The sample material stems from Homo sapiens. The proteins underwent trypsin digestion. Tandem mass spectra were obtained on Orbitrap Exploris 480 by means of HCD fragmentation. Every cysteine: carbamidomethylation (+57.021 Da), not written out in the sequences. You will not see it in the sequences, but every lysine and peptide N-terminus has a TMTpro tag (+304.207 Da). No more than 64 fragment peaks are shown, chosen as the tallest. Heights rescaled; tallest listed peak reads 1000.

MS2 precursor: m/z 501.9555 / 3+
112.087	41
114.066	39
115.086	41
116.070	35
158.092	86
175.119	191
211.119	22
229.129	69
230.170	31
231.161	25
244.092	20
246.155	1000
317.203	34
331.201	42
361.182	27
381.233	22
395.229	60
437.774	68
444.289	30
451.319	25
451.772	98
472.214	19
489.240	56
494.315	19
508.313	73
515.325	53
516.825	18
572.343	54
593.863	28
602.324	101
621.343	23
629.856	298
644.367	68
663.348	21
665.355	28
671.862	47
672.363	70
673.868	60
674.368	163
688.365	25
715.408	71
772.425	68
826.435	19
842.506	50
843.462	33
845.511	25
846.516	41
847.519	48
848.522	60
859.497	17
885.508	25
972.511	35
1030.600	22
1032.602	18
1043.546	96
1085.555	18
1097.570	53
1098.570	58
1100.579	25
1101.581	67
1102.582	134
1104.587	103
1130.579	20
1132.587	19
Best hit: RAEQLLQDAR - 0.99
Modifications: only the fixed ones
Monoisotopic mass: 1502.8490 Da
Explained intensity: 63%
Bonds covered: 9 of 9
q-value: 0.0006
Source protein: Laminin subunit beta-2 (LAMB2, P55268)
Position in protein: 1582-1591
Assigned peaks: 112.09 -> imm. R-17, 158.09 -> y1-17, 175.12 -> y1, 229.13 -> y2-17, 231.16 -> b1(2+), 244.09 -> internal-QD, 246.16 -> y2, 331.20 -> b3(2+), 361.18 -> y3, 395.23 -> b4(2+), 451.77 -> b5(2+), 472.21 -> y4-17, 489.24 -> y4, 508.31 -> b6(2+), 515.33 -> b2-17, 572.34 -> b7(2+), 602.32 -> y5, 621.34 -> b8-17(2+), 629.86 -> b8(2+), 644.37 -> b3-17, 715.41 -> y6, 772.43 -> b4-17, 826.44 -> y7-17, 843.46 -> y7, 885.51 -> b5-17, 972.51 -> y8, 1043.55 -> y9